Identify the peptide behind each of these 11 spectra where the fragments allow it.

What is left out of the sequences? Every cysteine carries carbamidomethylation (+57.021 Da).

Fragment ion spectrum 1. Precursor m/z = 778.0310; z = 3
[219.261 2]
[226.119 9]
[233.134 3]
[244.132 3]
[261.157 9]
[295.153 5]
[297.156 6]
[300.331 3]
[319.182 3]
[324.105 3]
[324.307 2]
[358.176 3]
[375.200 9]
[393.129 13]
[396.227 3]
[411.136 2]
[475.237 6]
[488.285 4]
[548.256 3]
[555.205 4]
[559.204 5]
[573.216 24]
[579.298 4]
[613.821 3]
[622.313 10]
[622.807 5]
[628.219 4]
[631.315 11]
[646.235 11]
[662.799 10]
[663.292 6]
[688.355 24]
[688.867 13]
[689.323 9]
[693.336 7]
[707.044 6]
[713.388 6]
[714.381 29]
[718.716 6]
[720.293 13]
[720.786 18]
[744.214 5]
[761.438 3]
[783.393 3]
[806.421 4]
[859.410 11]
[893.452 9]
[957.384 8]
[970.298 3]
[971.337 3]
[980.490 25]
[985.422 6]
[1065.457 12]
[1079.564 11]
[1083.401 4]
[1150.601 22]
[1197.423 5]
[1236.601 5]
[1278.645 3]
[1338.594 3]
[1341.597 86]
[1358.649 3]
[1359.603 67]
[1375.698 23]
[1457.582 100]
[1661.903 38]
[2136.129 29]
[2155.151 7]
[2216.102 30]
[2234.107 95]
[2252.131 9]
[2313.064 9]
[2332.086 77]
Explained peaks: [(297.156, "int PQA"), (319.182, "b3-H3PO4"), (396.227, "int PQAV"), (475.237, "y4-NH3"), (573.216, "b5-H3PO4"), (579.298, "y5"), (631.315, "y12-NH3++"), (688.355, "y13++"), (693.336, "y6"), (806.421, "y7"), (859.410, "b8-H3PO4"), (893.452, "y8"), (957.384, "b8"), (980.490, "y9"), (1079.564, "y10"), (1150.601, "y11"), (1278.645, "y12"), (1358.649, "y13-NH3"), (1375.698, "y13"), (1661.903, "y16"), (2332.086, "parent")]
Plausible peptides:
#1 S[+79.9663]R[+6.0201]SSS[+79.9663]PGK[+4.0251]PQAVSSLNSSHSR[+6.0201], probability 40%
#2 SR[+6.0201]S[+79.9663]SS[+79.9663]PGK[+4.0251]PQAVSSLNSSHSR[+6.0201], probability 30%
#3 SR[+6.0201]SS[+79.9663]S[+79.9663]PGK[+4.0251]PQAVSSLNSSHSR[+6.0201], probability 15%
#4 S[+79.9663]R[+6.0201]SS[+79.9663]SPGK[+4.0251]PQAVSSLNSSHSR[+6.0201], probability 5%
Observed mass: 2331.071 Da

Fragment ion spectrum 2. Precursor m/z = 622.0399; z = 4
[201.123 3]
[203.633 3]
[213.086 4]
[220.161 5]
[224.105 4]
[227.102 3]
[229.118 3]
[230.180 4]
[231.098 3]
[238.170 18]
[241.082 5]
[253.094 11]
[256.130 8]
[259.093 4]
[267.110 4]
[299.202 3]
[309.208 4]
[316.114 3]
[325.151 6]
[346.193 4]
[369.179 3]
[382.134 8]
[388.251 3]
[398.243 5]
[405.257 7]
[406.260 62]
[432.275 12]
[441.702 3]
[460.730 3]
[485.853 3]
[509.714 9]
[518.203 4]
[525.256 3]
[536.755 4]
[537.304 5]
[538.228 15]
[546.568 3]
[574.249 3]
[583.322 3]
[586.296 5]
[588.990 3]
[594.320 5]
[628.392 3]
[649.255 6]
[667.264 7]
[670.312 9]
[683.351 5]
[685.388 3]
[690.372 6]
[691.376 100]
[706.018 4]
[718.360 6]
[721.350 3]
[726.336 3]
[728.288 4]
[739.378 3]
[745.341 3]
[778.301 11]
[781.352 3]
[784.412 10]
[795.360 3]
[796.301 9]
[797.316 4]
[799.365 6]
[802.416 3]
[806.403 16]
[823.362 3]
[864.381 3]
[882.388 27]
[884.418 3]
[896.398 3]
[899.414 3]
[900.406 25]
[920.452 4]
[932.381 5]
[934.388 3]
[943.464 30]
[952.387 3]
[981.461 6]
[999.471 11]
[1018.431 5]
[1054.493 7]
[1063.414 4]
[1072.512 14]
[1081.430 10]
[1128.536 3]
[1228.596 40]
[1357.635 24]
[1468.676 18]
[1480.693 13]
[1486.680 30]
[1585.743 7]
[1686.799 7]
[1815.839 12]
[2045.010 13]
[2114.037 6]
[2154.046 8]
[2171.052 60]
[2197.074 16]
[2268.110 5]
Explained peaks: [(201.123, "int TV"), (203.633, "y4++"), (213.086, "int DP"), (220.161, "y2-H2O"), (229.118, "int VE"), (230.180, "int PK[+4.0251]"), (231.098, "int ET"), (238.170, "y2"), (241.082, "int EE-H2O"), (253.094, "int HD"), (256.130, "b3-H2O"), (259.093, "int EE"), (267.110, "int EH"), (309.208, "y3"), (316.114, "int EEG"), (346.193, "y7++"), (382.134, "int EHD"), (388.251, "y4-H2O"), (406.260, "y4"), (441.702, "b8-H2O++"), (536.755, "y10++"), (537.304, "y5"), (586.296, "y11++"), (594.320, "y6"), (670.312, "b6"), (691.376, "y7"), (781.352, "b7-H2O"), (795.360, "y22+++"), (799.365, "b7"), (802.416, "b8-H3PO4"), (806.403, "y8"), (882.388, "b8-H2O"), (899.414, "y17-H2O++"), (900.406, "b8"), (943.464, "y9"), (981.461, "b9-H2O"), (999.471, "b9"), (1054.493, "y10-H2O"), (1072.512, "y10"), (1228.596, "y12"), (1357.635, "y13"), (1468.676, "y14-H2O"), (1486.680, "y14"), (1585.743, "y15"), (1686.799, "y16"), (1815.839, "y17"), (2045.010, "y19"), (2114.037, "y20-H3PO4")]
Plausible peptides:
#1 TATS[+79.9663]PK[+4.0251]ETVEEGVEHDPGMPASK[+4.0251], probability 80%
#2 TAT[+79.9663]SPK[+4.0251]ETVEEGVEHDPGMPASK[+4.0251], probability 15%
Observed mass: 2484.130 Da

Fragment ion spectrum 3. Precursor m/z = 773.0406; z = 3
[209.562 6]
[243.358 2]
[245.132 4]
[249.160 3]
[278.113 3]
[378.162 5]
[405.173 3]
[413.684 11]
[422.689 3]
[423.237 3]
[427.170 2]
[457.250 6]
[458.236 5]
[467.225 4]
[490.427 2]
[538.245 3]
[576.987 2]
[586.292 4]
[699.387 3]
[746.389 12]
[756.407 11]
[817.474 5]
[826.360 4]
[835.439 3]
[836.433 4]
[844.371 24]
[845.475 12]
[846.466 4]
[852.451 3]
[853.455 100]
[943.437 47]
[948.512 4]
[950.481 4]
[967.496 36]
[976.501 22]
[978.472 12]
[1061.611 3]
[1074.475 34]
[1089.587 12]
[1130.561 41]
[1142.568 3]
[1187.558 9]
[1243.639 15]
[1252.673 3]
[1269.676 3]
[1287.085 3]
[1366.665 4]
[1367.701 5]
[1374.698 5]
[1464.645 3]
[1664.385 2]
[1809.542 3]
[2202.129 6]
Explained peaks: [(245.132, "int ML"), (278.113, "int YN"), (378.162, "b6-H2O++"), (413.684, "b7-H2O++"), (422.689, "b7++"), (423.237, "b8-H3PO4++"), (457.250, "y3"), (586.292, "y4"), (699.387, "y5"), (746.389, "b7-H3PO4"), (756.407, "y6"), (826.360, "b7-H2O"), (835.439, "y7-H2O"), (836.433, "y7-NH3"), (844.371, "b7"), (853.455, "y7"), (943.437, "b8"), (950.481, "y8-NH3"), (967.496, "y8"), (976.501, "b9-H3PO4"), (1074.475, "b9"), (1089.587, "b10-H3PO4"), (1130.561, "y9"), (1187.558, "b10"), (1243.639, "y10"), (1366.665, "b12-H3PO4"), (1374.698, "y11"), (1464.645, "b12")]
Plausible peptides:
#1 S[+79.9663]R[+6.0201]ENLSAVMLYNPGLEFER[+6.0201], probability 55%
#2 SR[+6.0201]ENLS[+79.9663]AVMLYNPGLEFER[+6.0201], probability 45%
Observed mass: 2316.100 Da

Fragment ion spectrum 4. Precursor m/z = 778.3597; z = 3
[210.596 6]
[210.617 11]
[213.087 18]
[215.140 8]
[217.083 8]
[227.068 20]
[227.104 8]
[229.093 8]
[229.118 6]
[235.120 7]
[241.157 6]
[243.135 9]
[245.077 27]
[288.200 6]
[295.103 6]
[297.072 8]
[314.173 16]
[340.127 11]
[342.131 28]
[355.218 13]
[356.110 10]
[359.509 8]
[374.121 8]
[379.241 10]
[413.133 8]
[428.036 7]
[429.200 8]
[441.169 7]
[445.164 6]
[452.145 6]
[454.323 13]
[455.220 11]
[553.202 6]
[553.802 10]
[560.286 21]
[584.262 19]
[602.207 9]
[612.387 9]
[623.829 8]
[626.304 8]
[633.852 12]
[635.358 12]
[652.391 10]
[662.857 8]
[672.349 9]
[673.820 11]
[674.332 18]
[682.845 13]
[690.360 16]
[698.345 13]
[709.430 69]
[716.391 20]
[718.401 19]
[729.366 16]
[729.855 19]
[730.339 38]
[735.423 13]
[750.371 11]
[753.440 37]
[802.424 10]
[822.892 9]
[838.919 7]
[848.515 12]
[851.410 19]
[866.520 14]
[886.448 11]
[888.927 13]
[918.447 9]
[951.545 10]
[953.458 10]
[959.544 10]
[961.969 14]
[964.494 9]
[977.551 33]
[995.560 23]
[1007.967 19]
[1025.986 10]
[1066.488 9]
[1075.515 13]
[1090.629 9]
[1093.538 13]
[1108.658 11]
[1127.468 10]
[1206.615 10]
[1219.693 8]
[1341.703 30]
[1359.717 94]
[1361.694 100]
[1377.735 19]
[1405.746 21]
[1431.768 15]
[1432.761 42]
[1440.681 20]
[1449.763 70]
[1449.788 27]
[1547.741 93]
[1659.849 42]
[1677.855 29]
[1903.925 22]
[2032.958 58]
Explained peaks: [(229.093, "int GGN"), (314.173, "b3"), (342.131, "int PDE"), (356.110, "int EDE-H2O"), (374.121, "int EDE"), (429.200, "b4"), (454.323, "y4"), (652.391, "y6-H3PO4"), (750.371, "y6"), (753.440, "y7-H3PO4"), (822.892, "y14-NH3++"), (851.410, "y7"), (866.520, "y8-H3PO4"), (964.494, "y8"), (995.560, "y9-H3PO4"), (1025.986, "y19-H3PO4++"), (1075.515, "y9-H2O"), (1093.538, "y9"), (1108.658, "y10-H3PO4"), (1127.468, "b11"), (1206.615, "y10"), (1449.763, "y13-H3PO4"), (1547.741, "y13"), (1677.855, "y16-H3PO4")]
Plausible peptides:
#1 AIEDEGGNPDEIEITS[+79.9663]EGNK[+4.0251]K[+4.0251], probability 98%
Observed mass: 2332.057 Da

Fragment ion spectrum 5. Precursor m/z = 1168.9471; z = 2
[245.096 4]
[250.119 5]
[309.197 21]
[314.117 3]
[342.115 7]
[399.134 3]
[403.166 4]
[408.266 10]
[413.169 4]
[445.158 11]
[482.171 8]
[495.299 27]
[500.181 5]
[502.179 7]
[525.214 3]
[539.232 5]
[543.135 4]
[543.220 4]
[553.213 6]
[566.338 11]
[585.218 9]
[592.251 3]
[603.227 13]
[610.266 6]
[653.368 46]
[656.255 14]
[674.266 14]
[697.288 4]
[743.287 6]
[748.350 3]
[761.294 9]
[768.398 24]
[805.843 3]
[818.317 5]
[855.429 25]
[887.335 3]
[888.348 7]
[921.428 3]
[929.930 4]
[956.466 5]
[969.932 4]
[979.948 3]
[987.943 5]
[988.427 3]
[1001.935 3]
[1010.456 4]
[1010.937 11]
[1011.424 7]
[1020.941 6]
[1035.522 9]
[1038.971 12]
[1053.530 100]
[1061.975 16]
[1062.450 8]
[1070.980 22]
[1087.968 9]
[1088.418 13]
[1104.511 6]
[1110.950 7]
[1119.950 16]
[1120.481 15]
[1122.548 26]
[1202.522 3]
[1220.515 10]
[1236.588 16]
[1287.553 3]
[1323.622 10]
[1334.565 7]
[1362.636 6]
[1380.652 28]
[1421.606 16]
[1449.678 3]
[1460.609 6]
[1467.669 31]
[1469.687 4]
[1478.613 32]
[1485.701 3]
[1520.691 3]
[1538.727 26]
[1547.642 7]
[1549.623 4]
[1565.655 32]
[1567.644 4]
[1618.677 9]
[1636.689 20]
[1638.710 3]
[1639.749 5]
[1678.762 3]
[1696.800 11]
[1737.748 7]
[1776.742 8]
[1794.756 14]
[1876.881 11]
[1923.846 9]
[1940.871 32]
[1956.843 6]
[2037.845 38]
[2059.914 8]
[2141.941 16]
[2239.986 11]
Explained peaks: [(245.096, "int PM[+15.9949]"), (309.197, "y2"), (403.166, "int PM[+15.9949]GT"), (408.266, "y3"), (445.158, "b4-H3PO4"), (495.299, "y4"), (502.179, "b5-H3PO4"), (543.135, "b4"), (566.338, "y5"), (603.227, "b6-H3PO4"), (653.368, "y6"), (674.266, "b7-H3PO4"), (761.294, "b8-H3PO4"), (768.398, "y7"), (818.317, "b9-H3PO4"), (855.429, "y8"), (956.466, "y9"), (1010.937, "y20-H2O++"), (1011.424, "y20-NH3++"), (1035.522, "y10-H2O"), (1053.530, "y10"), (1119.950, "parent-H3PO4++"), (1122.548, "y11-H3PO4"), (1202.522, "y11-H2O"), (1220.515, "y11"), (1236.588, "y12-H3PO4"), (1323.622, "y13-H3PO4"), (1334.565, "y12"), (1380.652, "y14-H3PO4"), (1421.606, "y13"), (1460.609, "y14-H2O"), (1467.669, "y15-H3PO4"), (1478.613, "y14"), (1538.727, "y16-H3PO4"), (1547.642, "y15-H2O"), (1565.655, "y15"), (1618.677, "y16-H2O"), (1636.689, "y16"), (1639.749, "y17-H3PO4"), (1696.800, "y18-H3PO4"), (1737.748, "y17"), (1776.742, "y18-H2O"), (1794.756, "y18"), (1940.871, "y20-H3PO4")]
Plausible peptides:
#1 MS[+79.9663]PM[+15.9949]GTASGSNS[+79.9663]PTSDSASVQR[+6.0201], probability 70%
#2 M[+15.9949]S[+79.9663]PMGTASGSNS[+79.9663]PTSDSASVQR[+6.0201], probability 25%
Observed mass: 2335.880 Da

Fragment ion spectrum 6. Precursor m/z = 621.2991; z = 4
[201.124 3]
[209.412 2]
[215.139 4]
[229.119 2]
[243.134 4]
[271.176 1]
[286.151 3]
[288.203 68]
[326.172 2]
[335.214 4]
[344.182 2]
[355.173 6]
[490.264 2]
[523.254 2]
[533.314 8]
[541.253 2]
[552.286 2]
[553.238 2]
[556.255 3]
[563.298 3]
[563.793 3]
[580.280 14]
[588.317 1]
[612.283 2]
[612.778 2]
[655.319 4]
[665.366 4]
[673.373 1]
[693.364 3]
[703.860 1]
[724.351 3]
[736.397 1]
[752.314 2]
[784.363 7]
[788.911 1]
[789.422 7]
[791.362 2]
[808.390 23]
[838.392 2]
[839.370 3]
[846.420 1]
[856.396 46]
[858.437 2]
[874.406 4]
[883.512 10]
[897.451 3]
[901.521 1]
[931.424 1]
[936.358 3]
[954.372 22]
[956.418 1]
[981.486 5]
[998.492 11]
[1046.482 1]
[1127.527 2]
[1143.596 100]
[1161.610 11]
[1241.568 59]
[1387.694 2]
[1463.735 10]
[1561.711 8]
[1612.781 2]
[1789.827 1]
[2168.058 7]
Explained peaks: [(335.214, "y3"), (523.254, "b5"), (533.314, "y5"), (552.286, "a6"), (580.280, "b6"), (665.366, "a7"), (673.373, "y7-H3PO4"), (693.364, "b7"), (703.860, "y13-H3PO4++"), (788.911, "y15-H3PO4++"), (791.362, "b8-NH3"), (808.390, "b8"), (846.420, "y16-H3PO4++"), (883.512, "y9-H3PO4"), (981.486, "y9"), (1463.735, "y14-H3PO4"), (1561.711, "y14"), (1789.827, "y16")]
Plausible peptides:
#1 R[+6.0201]DTSGGIDLGEEQHPLGT[+79.9663]PTPGR[+6.0201], probability 90%
Observed mass: 2481.167 Da

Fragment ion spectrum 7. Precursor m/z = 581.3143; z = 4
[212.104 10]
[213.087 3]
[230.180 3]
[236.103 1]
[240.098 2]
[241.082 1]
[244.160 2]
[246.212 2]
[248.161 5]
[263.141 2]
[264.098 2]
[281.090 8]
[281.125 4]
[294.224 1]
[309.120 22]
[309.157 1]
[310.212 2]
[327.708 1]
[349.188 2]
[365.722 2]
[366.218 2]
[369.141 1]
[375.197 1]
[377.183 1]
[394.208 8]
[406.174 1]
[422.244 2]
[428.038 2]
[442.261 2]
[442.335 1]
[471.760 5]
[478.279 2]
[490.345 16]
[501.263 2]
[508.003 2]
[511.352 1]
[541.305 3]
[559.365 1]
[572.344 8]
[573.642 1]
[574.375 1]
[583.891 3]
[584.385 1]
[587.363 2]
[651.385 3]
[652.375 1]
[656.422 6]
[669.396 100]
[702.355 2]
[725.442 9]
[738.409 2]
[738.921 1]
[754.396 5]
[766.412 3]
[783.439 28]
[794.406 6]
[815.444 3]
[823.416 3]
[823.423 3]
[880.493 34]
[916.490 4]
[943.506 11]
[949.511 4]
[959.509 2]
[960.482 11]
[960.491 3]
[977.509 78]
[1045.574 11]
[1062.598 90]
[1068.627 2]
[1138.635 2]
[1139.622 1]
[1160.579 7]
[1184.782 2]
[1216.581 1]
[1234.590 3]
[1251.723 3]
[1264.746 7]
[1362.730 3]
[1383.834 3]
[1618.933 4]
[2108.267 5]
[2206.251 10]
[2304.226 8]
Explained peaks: [(240.098, "b2-H2O"), (241.082, "b2-NH3"), (294.224, "y2"), (365.722, "b6-H2O++"), (366.218, "b6-NH3++"), (369.141, "b3-H2O"), (471.760, "b8-H2O++"), (478.279, "y8-H3PO4++"), (490.345, "y4"), (501.263, "b4-H2O"), (559.365, "y5-H3PO4"), (656.422, "y6-H3PO4"), (738.921, "y13-H3PO4++"), (754.396, "y6"), (823.416, "y7-H3PO4"), (916.490, "b16-H3PO4++"), (943.506, "b8-NH3"), (1068.627, "y9-H3PO4"), (1138.635, "b10-H2O"), (1139.622, "b10-NH3"), (1251.723, "b11-H2O"), (1264.746, "y11-H3PO4"), (1362.730, "y11"), (1383.834, "b12-H2O")]
Plausible peptides:
#1 QEEK[+4.0251]PK[+4.0251]PDPVLK[+4.0251]S[+79.9663]PS[+79.9663]PVLR[+6.0201], probability 90%
Observed mass: 2321.228 Da

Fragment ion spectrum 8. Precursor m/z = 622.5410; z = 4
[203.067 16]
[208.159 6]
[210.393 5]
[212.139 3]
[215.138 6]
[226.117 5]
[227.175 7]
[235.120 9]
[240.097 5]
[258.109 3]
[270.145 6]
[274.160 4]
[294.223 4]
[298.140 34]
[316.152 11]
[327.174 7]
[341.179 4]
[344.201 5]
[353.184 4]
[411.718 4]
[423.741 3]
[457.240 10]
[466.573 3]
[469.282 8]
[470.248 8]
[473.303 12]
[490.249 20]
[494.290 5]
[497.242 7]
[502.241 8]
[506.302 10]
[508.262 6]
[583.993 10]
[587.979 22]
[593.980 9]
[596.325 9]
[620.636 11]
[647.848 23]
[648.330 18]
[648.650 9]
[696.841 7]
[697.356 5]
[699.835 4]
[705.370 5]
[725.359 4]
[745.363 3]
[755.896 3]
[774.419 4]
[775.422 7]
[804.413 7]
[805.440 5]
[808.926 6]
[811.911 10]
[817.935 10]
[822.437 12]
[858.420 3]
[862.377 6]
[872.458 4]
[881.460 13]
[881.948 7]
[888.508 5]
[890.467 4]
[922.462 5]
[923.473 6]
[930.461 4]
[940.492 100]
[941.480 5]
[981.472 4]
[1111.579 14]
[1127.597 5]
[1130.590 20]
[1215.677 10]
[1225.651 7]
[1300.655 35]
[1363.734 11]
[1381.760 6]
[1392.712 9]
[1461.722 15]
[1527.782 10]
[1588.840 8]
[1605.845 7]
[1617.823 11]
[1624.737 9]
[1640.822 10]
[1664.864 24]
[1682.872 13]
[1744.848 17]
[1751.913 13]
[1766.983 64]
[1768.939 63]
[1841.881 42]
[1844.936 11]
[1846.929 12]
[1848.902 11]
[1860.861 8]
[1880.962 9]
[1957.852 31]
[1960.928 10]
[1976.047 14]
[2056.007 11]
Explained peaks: [(203.067, "b2"), (208.159, "y2"), (298.140, "b3-H2O"), (316.152, "b3"), (725.359, "b13-H3PO4++"), (890.467, "y16-H3PO4++"), (923.473, "y8-NH3"), (930.461, "y16-H2O++"), (940.492, "y8"), (1682.872, "y15-H3PO4"), (1860.861, "y16-NH3"), (1960.928, "y17-H3PO4")]
Plausible peptides:
#1 DSLIT[+79.9663]PHVSR[+6.0201]SST[+79.9663]PR[+6.0201]ESPCGK[+4.0251], probability 25%
#2 DSLIT[+79.9663]PHVS[+79.9663]R[+6.0201]SSTPR[+6.0201]ESPCGK[+4.0251], probability 10%
#3 DSLIT[+79.9663]PHVSR[+6.0201]SS[+79.9663]TPR[+6.0201]ESPCGK[+4.0251], probability 5%
#4 DSLITPHVS[+79.9663]R[+6.0201]SST[+79.9663]PR[+6.0201]ESPCGK[+4.0251], probability 5%
Observed mass: 2486.135 Da

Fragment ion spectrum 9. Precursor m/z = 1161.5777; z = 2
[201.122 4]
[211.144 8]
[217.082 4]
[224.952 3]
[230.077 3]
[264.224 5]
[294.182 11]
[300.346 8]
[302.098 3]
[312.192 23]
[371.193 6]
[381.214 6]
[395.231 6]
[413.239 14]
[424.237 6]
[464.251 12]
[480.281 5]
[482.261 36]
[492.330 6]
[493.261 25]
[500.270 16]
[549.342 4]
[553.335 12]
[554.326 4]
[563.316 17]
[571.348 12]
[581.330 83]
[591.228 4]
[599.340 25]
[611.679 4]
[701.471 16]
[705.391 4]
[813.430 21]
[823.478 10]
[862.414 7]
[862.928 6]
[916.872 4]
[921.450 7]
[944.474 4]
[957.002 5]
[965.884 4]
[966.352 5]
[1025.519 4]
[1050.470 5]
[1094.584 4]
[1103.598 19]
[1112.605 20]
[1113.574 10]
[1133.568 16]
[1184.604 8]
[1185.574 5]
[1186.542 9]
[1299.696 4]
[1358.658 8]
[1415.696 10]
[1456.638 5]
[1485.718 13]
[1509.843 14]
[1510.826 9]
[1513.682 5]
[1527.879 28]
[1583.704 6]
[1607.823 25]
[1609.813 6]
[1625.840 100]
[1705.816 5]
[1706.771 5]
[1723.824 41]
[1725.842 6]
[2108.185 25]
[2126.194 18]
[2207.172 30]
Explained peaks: [(211.144, "int PI"), (217.082, "int SE"), (294.182, "b3-H2O"), (312.192, "b3"), (395.231, "b4-H2O"), (413.239, "b4"), (424.237, "y4"), (482.261, "b5-H2O"), (493.261, "y5-H3PO4"), (500.270, "b5"), (549.342, "int PLGPLA"), (571.348, "a6"), (581.330, "b6-H2O"), (591.228, "y5"), (599.340, "b6"), (813.430, "y16-H3PO4++"), (823.478, "y8-H3PO4"), (862.414, "y16++"), (921.450, "y8"), (957.002, "y19-H3PO4++"), (1112.605, "parent-H3PO4++"), (1358.658, "y13-H3PO4"), (1415.696, "y14-H3PO4"), (1456.638, "y13"), (1513.682, "y14"), (1625.840, "y16-H3PO4"), (1705.816, "y16-H2O"), (1706.771, "y16-NH3"), (1723.824, "y16")]
Plausible peptides:
#1 TPITSVPLGPLASS[+79.9663]PTK[+4.0251]S[+79.9663]SEGK[+4.0251], probability 55%
#2 TPITSVPLGPLAS[+79.9663]SPTK[+4.0251]S[+79.9663]SEGK[+4.0251], probability 25%
#3 TPITSVPLGPLASS[+79.9663]PTK[+4.0251]SS[+79.9663]EGK[+4.0251], probability 5%
Observed mass: 2321.141 Da

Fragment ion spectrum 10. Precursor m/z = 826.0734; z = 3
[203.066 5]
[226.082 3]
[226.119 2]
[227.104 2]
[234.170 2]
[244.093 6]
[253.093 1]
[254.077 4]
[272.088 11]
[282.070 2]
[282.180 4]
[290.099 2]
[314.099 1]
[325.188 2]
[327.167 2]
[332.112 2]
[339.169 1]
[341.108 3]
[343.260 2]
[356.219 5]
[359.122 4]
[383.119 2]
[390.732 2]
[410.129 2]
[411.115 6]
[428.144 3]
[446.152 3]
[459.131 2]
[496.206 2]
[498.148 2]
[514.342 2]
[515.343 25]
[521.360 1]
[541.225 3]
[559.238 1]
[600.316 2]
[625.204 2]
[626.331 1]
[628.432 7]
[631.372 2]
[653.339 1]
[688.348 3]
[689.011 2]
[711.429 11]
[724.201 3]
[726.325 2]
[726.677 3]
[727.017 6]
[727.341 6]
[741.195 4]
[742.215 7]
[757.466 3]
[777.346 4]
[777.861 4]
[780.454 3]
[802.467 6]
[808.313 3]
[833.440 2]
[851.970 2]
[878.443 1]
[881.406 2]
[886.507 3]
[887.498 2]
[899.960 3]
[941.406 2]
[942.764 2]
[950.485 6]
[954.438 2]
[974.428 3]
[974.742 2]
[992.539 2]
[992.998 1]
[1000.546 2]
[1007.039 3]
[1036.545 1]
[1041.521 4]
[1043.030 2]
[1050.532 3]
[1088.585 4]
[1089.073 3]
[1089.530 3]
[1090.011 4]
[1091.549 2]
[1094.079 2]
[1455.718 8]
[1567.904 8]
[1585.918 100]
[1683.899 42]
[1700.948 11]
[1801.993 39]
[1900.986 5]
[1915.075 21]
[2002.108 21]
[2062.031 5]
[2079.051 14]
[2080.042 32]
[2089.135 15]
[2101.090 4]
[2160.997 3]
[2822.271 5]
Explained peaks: [(203.066, "b2"), (226.119, "int PQ"), (272.088, "b3-H2O"), (290.099, "b3"), (325.188, "int PQV"), (343.260, "y2"), (356.219, "y6++"), (359.122, "b4-H2O"), (390.732, "y7-H3PO4++"), (446.152, "b5-H2O"), (559.238, "b6-H2O"), (631.372, "y11-H3PO4++"), (711.429, "y6"), (780.454, "y7-H3PO4"), (833.440, "y14-H2O++"), (878.443, "y7"), (899.960, "y15++"), (950.485, "y16++"), (992.539, "y8-H2O"), (1007.039, "y17++"), (1041.521, "y18-H2O++"), (1050.532, "y18++"), (1088.585, "y20-H3PO4++"), (1094.079, "y19++"), (1585.918, "y14-H3PO4"), (1683.899, "y14"), (1700.948, "y15-H3PO4"), (1801.993, "y16-H3PO4"), (1915.075, "y17-H3PO4"), (2002.108, "y18-H3PO4"), (2089.135, "y19-H3PO4")]
Plausible peptides:
#1 DSSSSLTDPQVSYVK[+4.0251]S[+79.9663]PAAER[+6.0201]R[+6.0201], probability 99%
Observed mass: 2475.198 Da

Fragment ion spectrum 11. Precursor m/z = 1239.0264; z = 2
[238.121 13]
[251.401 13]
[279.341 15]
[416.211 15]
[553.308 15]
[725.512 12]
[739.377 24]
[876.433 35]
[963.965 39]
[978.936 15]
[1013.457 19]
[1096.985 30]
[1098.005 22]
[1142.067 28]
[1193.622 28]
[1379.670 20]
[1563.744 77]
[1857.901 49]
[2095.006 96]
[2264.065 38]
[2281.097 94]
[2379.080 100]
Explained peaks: [(553.308, "y5"), (739.377, "y7"), (876.433, "y8"), (1096.985, "y22-H3PO4++"), (1193.622, "y11"), (1379.670, "y13"), (1563.744, "y15"), (1857.901, "y19-H3PO4")]
Plausible peptides:
#1 VSPAS[+79.9663]PAGS[+79.9663]PSADFAVHGESLGDR[+6.0201], probability 55%
#2 VS[+79.9663]PASPAGS[+79.9663]PSADFAVHGESLGDR[+6.0201], probability 30%
Observed mass: 2476.038 Da

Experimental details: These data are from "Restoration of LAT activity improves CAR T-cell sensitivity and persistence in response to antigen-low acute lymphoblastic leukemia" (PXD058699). Source organism: Homo sapiens. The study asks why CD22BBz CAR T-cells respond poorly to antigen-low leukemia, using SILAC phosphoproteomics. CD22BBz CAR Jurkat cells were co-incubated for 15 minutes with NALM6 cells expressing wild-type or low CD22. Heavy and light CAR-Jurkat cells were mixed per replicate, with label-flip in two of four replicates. enzyme=trypsin. The peptides were measured on Q Exactive HF-X. Multiply charged fragments may be listed at their singly charged m/z, since the data were charge-deconvoluted.